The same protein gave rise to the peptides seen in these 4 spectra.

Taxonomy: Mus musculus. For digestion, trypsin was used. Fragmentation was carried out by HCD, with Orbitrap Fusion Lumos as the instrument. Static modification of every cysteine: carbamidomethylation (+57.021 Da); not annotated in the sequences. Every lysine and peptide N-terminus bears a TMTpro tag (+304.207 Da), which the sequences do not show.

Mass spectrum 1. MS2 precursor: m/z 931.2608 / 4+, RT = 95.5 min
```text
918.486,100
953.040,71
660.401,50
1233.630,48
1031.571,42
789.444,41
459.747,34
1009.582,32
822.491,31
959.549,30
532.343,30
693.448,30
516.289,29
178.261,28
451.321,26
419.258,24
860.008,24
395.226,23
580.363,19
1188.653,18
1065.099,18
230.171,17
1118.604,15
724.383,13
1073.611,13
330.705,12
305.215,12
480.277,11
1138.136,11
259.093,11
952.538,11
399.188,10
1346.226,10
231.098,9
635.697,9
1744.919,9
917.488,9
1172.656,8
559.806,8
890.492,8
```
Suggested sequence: NLQEEISDLTEQLGEGGKNVHELEK
Confidence: almost certain, 99%
Marked peaks: 918.486 b5, 953.040 y12++, 660.401 b3, 1233.630 b8, 1031.571 b6, 789.444 b4, 1009.582 y13++, 822.491 y4, 959.549 y5, 532.343 b2, 693.448 y3, 451.321 y1, 419.258 b1, 860.008 y10++, 580.363 y2, 1188.653 y16++, 1065.099 y14-NH3++, 1118.604 b7, 1073.611 y14++, 305.215 cleaved tag, 480.277 y5++, 1138.136 y15++, 259.093 int. EE, 1346.226 y19++, 231.098 int. TE, 635.697 y12+++, 1172.656 y7, 890.492 a5

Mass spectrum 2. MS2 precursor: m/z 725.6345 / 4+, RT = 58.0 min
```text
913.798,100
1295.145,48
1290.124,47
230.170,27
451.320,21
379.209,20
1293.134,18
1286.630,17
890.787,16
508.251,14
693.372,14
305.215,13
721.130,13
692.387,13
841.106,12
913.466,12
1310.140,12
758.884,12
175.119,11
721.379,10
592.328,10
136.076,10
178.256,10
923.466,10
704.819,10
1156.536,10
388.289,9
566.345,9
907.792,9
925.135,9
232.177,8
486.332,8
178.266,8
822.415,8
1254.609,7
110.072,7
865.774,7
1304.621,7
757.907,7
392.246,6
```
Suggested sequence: SAETEKEMANMKEEFGR
Confidence: almost certain, 99%
Marked peaks: 379.209 y3, 508.251 y4, 693.372 b4, 305.215 cleaved tag, 721.130 precursor-H2O++++, 692.387 b7++, 841.106 b14+++, 758.884 y10++, 175.119 y1, 721.379 precursor-NH3++++, 592.328 b3, 822.415 b5, 757.907 b8++, 392.246 b1

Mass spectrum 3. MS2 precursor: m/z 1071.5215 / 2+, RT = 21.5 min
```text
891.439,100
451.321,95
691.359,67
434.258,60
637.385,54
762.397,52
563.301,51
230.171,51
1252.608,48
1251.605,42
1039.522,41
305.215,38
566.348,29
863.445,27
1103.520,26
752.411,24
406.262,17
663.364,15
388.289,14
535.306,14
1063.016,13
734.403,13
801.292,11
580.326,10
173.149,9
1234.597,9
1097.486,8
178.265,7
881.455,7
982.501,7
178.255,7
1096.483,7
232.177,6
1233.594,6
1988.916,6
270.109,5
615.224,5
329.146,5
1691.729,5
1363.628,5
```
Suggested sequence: EEQAEPDGTEDADK
Confidence: almost certain, 99%
Marked peaks: 891.439 b5, 451.321 y1, 691.359 b3, 434.258 b1, 637.385 y3, 762.397 b4, 563.301 b2, 1252.608 y9 M+1, 1251.605 y9, 1039.522 y7, 305.215 cleaved tag, 566.348 y2, 863.445 y5-H2O, 1103.520 b7, 752.411 y4, 406.262 a1, 663.364 a3, 535.306 a2, 1063.016 precursor-NH3++, 734.403 y4-H2O, 1234.597 y9-H2O M+1, 881.455 y5, 982.501 y6, 1233.594 y9-H2O, 270.109 int. PDG, 615.224 int. PDGTED, 329.146 int. EQA, 1691.729 b13, 1363.628 y10-NH3

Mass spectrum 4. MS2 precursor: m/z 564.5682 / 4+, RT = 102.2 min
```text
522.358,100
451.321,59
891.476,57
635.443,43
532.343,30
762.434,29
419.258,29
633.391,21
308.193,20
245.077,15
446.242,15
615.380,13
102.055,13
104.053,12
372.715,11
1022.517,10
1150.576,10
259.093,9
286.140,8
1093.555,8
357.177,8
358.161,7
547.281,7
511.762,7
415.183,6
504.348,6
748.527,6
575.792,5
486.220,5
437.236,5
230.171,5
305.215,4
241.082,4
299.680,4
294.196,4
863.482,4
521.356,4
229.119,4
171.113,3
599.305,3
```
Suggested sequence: NLTEEMAGLDEIIAK
Confidence: almost certain, 99%
Marked peaks: 522.358 y2, 451.321 y1, 891.476 b5, 635.443 y3, 532.343 b2, 762.434 b4, 419.258 b1, 633.391 b3, 245.077 int. DE, 615.380 b3-H2O, 102.055 immonium E, 104.053 immonium M, 1022.517 b6, 1150.576 b8, 259.093 int. EE, 286.140 int. GLD, 1093.555 b7, 357.177 int. AGLD, 358.161 int. LDE, 415.183 int. GLDE, 504.348 a2, 748.527 y4, 305.215 cleaved tag, 241.082 int. EE-H2O, 863.482 a5, 229.119 int. LD, 171.113 int. GL

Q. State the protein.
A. Myosin-6 (Myh6, Q02566).